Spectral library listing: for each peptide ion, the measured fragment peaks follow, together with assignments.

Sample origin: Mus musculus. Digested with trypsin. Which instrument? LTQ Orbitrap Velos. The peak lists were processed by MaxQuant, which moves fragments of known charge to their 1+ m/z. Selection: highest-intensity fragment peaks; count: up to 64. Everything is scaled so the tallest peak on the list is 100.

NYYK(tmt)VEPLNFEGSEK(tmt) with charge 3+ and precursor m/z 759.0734
102.055	4	imm(E)
120.081	12	imm(F)
136.076	25	imm(Y)
162.440	3	?
183.149	16	int PL-28
189.088	3	?
211.144	7	int PL
230.171	21	whole tag
234.124	7	int NF-28
250.119	43	a2
262.120	6	int NF
277.122	4	?
278.114	18	b2
297.196	4	?
325.187	23	y4^2
330.271	10	?
342.700	5	?
376.277	20	y1
382.694	4	?
435.257	4	?
441.178	6	b3
444.260	3	?
449.259	6	b5^2
454.240	4	y6-18^2
457.333	4	int K(tmt)V
472.254	8	int PLNF
480.198	3	?
505.319	13	y2
513.780	4	b6^2
521.329	13	int YK(tmt)
562.301	4	b7^2
583.291	3	?
586.378	9	int K(tmt)VE
592.352	19	y3
601.295	4	int PLNFE
616.822	3	y9-17^2
618.842	4	b8^2
620.407	6	?
625.334	10	y9^2
631.362	4	y4-18
649.373	100	y4
749.446	23	int YK(tmt)VE
749.898	5	?
778.417	67	y5
780.441	3	?
798.437	31	b4
897.510	19	b5
918.510	4	?
925.483	42	y6
998.548	4	a6
999.556	9	y13^2
1009.525	4	b6-17
1026.549	82	b6
1039.525	38	y7
1041.555	4	?
1152.641	5	?
1153.625	3	?
1232.650	4	y9-17
1233.630	5	?
1236.668	6	?
1249.663	60	y9
1441.996	3	?
1713.562	3	?
2211.166	5	?
Certainty: secure

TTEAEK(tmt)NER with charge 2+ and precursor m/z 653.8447
102.056	3	imm(E)
112.088	2	imm(R-17)
141.067	1	?
157.098	3	?
175.119	19	y1
185.094	7	b2-18
203.105	7	b2
230.172	8	whole tag
231.099	2	?
304.164	2	y2
314.138	5	b3-18
332.148	2	b3
401.184	3	y3-17
418.211	2	y3
594.809	1	y8-17^2
685.886	2	?
722.662	2	?
728.673	2	?
758.443	4	y4-17
775.474	6	y4
801.433	2	?
810.021	2	?
818.436	2	?
825.480	2	?
844.485	1	?
882.666	2	?
884.778	2	?
887.500	2	y5-17
888.479	3	?
888.776	2	?
893.741	1	?
904.442	2	?
906.978	2	?
918.510	2	?
920.719	1	?
946.008	1	?
949.477	1	?
958.525	4	y6-17
968.803	2	?
972.512	2	?
975.551	11	y6
978.715	1	?
986.901	2	?
1003.539	2	b7
1077.521	4	?
1087.583	3	y7-17
1088.556	3	?
1104.578	6	y7
1104.595	3	?
1106.544	4	?
1108.901	2	?
1132.556	14	b8
1134.549	2	?
1148.566	85	?
1153.611	2	?
1158.236	1	?
1169.395	2	?
1205.645	5	y8
1232.517	1	?
1237.892	2	?
1244.651	2	?
1262.666	14	?
1288.678	7	?
1306.693	100	parent
Certainty: secure

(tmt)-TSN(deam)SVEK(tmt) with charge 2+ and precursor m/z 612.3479
102.055	1	imm(E)
112.485	1	?
173.151	4	?
175.120	6	?
175.157	5	?
177.455	1	?
186.153	3	?
188.160	7	?
208.960	2	?
222.158	1	?
230.171	75	whole tag
246.161	2	?
303.225	9	a1
331.218	10	b1
365.240	4	?
367.197	2	?
376.278	21	y1
393.233	4	?
394.237	6	?
418.254	5	b2
435.272	2	?
461.298	2	?
505.320	13	y2
533.280	36	b3
590.336	3	?
603.850	2	?
604.387	4	y3
620.312	11	b4
691.426	25	y4
719.383	10	b5
758.213	2	?
806.451	5	y5
820.441	2	?
848.422	7	b6
866.438	6	?
893.480	15	y6
994.529	12	?
1044.052	1	?
1048.553	12	?
1051.563	3	?
1066.569	97	?
1069.575	30	?
1071.812	1	?
1223.693	100	parent
Certainty: secure